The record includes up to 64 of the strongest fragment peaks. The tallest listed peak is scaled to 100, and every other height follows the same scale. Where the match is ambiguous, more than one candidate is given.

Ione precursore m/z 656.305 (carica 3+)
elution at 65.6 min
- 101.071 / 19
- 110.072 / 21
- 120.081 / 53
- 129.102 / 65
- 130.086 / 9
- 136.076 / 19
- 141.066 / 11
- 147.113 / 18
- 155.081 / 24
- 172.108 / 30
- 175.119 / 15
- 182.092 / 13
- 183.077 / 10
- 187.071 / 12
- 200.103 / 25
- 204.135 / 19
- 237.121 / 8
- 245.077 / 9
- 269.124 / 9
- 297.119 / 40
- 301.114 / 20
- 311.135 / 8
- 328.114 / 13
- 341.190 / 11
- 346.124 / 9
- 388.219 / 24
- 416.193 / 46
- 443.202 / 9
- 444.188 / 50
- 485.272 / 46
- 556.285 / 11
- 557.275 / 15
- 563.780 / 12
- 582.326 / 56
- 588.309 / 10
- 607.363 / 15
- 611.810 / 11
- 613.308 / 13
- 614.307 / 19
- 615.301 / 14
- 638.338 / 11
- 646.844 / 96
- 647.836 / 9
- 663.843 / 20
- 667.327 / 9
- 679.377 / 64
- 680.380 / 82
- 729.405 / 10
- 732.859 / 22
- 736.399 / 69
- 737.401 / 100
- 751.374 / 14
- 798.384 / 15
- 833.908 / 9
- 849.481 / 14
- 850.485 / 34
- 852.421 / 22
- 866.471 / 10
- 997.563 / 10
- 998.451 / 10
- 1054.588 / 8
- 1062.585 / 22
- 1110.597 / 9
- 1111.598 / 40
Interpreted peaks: 101.071 = imm Q, 110.072 = imm H, 120.081 = imm F, 129.102 = y1-H2O, 130.086 = y1-NH3, 147.113 = y1, 187.071 = b2, 204.135 = y2, 301.114 = b3, 341.190 = y3, 611.810 = y10++, 667.327 = y11-NH3++, 729.405 = y6, 732.859 = y12++, 798.384 = y13++, 833.908 = y14++, 866.471 = y7, 1062.585 = y9
Candidate: ADNAMNQC(+57.02)PVHFIQHGK [99%]
Chemical formula: C83H127N27O25S2; Explained intensity: 23%; Bond coverage: 11 of 16; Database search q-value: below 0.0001; Measured neutral mass: 1965.893 Da
Likely interfering peptide: QAGGFLGPPPPSGK, charge 2, m/z 655.35; its peaks: 200.103 = b2, 388.219 = y4, 485.272 = y5, 582.326 = y6, 679.377 = y7, 736.399 = y8, 849.481 = y9, 1110.597 = y12

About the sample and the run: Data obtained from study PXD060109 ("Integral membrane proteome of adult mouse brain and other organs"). The biological source of the sample is Mus musculus. Membrane preparations extracted with 100 mM Na2CO3 pH 11, pellets solubilized in ComplexioLyte91, short SDS-PAGE, in-gel tryptic digestion; nanoLC C18 reversed-phase, LTQ Orbitrap XL (also Q Exactive HF-X), label-free quantification. Sample details: genotype: wild type; material: kidney; extract: integral membrane fraction (carbonate-extracted); time: adult. Cleavage enzyme: trypsin.